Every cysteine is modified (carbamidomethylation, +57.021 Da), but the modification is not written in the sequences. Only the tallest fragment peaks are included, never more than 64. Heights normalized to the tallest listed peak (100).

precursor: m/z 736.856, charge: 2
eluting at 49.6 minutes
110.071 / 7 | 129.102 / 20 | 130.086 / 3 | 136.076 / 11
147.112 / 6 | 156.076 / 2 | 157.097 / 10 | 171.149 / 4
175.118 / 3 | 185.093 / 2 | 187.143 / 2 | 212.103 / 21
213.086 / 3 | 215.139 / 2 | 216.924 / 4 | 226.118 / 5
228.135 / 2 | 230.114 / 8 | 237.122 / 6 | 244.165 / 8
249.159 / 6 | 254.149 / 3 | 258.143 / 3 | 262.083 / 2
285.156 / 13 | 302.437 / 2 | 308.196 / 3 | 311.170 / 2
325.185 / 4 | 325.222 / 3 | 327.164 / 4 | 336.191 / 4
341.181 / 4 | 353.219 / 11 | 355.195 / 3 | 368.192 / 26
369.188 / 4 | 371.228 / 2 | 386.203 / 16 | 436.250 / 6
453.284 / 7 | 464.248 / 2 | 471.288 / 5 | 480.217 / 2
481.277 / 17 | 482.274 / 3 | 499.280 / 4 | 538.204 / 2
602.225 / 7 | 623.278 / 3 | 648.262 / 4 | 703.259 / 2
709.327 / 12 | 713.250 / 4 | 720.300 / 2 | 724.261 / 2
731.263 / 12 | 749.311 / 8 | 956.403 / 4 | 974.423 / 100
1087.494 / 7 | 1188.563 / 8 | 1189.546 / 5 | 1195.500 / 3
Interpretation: GVQTLPQTCDEPK (99%)
PTMs: only the fixed ones
Calculated mass: 1471.6977 Da
Intensity explained: 67%
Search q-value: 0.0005
Source protein: Alpha-2-macroglobulin (A2M, P01023)
Position in protein: 1344-1356
Species: Homo sapiens
Neutral mass: 1471.697 Da
Residues whose order the peaks leave open: G1-V2, P6-Q7, C9-E11
Interpreted peaks:
129.102,a2
130.086,y1-NH3
147.112,y1
157.097,b2
187.143,internal-TL-CO
212.103,internal-QT-H2O
215.139,internal-TL
226.118,internal-PQ
228.135,internal-VQ
230.114,internal-QT
244.165,y2
285.156,b3
327.164,internal-PQT
355.195,y3-H2O
368.192,b4-H2O
386.203,b4
481.277,b5-H2O
499.280,b5
602.225,internal-PQTCD
648.262,y5
731.263,internal-PQTCDE
749.311,y6
956.403,y8-H2O
974.423,y8
1087.494,y9
1188.563,y10

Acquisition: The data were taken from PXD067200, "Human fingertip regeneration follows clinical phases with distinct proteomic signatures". Sample from Homo sapiens. The sample: material: wound fluid; clinical group: fingertip amputation wound; treatment: silicone finger cap. Peptides were generated by digestion with trypsin. Spectra from Q Exactive HF.